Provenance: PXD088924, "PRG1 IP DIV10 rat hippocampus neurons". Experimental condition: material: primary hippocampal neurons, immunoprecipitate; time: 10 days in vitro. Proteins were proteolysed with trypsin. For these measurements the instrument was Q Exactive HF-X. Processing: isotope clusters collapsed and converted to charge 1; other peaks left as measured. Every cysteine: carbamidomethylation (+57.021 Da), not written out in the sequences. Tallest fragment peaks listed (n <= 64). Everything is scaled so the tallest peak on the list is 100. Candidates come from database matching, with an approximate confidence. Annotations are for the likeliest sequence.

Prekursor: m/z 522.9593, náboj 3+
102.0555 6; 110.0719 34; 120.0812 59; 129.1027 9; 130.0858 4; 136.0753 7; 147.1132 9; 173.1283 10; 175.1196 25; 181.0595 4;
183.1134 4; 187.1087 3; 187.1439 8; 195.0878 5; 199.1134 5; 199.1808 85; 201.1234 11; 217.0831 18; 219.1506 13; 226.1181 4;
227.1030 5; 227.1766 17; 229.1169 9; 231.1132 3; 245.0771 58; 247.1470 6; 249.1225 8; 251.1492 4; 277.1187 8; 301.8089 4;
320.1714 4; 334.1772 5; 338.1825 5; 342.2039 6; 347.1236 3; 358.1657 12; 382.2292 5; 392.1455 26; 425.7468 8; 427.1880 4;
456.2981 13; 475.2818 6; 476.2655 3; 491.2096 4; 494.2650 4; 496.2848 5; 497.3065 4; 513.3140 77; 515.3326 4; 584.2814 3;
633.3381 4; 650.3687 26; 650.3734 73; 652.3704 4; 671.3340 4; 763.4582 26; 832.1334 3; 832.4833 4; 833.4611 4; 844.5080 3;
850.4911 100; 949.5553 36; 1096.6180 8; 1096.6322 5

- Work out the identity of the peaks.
  - 175.1196: y(1) +R
- 456.2981: y(4) +PAL
- 513.3140: y(5) +G
- 650.3734: y(6) +H
- 763.4582: y(7) +L
- 382.2292: y(7)++
- 850.4911: y(8) +S
- 425.7468: y(8)++
- 949.5553: y(9) +V
- 475.2818: y(9)++
- 1096.6322: y(10) +F
- 227.1766: b(2) +LL
- 342.2039: b(3) +D
- 496.2848: y(5)-NH3
- 633.3381: y(6)-NH3
- 832.4833: y(8)-H2O
- 833.4611: y(8)-NH3
- 199.1808: a(2)
- 173.1283: int(SL-CO)
- 183.1134: int(SL-H2O)
- 187.1087: int(VS)
- 195.0878: int(HG)
- 201.1234: int(SL)
- 217.0831: int(DE-CO)
- 226.1181: int(GPA)
- 229.1169: int(LD)
- 245.0771: int(DE)
- 249.1225: int(EF-CO)
- 251.1492: int(LH)
- 277.1187: int(EF)
- 320.1714: int(SLH-H2O)
- 334.1772: int(FVS)
- 338.1825: int(SLH)
- 392.1455: int(DEF)
- 102.0555: imm. E
- 110.0719: imm. H
- 120.0812: imm. F

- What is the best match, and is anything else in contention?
  LLDEFVSLHGPALR
How sure: 0.99

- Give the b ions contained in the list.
  b2 and b3.

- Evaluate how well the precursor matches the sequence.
  Against the calculated m/z of 522.9595, the error is -0.3 ppm.

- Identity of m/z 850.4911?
  The annotation at m/z 850.4911 is y(8), which stands for the last 8 residues (SLHGPALR), charge 1+.

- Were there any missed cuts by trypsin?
  No site was missed.